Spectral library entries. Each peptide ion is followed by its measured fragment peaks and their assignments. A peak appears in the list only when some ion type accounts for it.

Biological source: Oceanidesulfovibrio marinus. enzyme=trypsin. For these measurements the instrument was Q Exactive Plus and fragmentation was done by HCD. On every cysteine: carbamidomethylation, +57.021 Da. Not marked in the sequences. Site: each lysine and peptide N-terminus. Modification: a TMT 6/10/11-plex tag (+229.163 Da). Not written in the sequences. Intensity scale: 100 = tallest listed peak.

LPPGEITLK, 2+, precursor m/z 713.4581
1083.661,55 [y8]|1065.646,2 [y8-H2O]|986.608,10 [y7]|889.555,5 [y6]|836.506,1 [b6]|723.422,2 [b5]
703.491,5 [y4]|595.311,1 [int. PPGEIT]|590.407,9 [y3]|542.334,100 [y8 2+]|533.328,1 [y8-H2O 2+]|494.260,2 [int. PPGEI]
493.808,9 [y7 2+]|489.360,4 [y2]|440.306,4 [b2]|397.207,1 [int. PGEI]|381.176,4 [int. PPGE]|376.275,10 [y1]
343.254,83 [b1]|315.259,30 [a1]|284.123,2 [int. PGE]|230.170,36 [whole tag]
Estimated probability: 99%

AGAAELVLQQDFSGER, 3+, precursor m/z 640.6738
1079.511,23 [y9]|966.427,28 [y8]|954.582,8 [b8]|949.402,15 [y8-NH3]|841.497,48 [b7]|838.368,33 [y7]
742.429,95 [b6]|710.310,26 [y6]|629.345,100 [b5]|595.283,30 [y5]|500.302,14 [b4]|474.712,13 [y8-H2O 2+]
448.214,17 [y4]|429.266,7 [b3]|361.183,10 [y3]|242.150,18 [int. LQ]|230.170,30 [whole tag]|175.119,30 [y1]
120.081,16 [immonium F]|101.071,8 [immonium Q]
Estimated probability: 99%

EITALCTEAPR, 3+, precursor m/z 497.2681
757.465,27 [b5]|733.329,48 [y6]|644.381,100 [b4]|626.371,15 [b4-H2O]|573.345,43 [b3]|573.298,50 [y5]
555.334,21 [b3-H2O]|472.295,13 [b2]|472.251,26 [y4]|359.212,46 [b1]|343.208,37 [y3]|272.171,17 [y2]
255.145,16 [y2-NH3]|230.170,34 [whole tag]|175.119,25 [y1]|133.043,38 [immonium C(cam)]
Estimated probability: 99%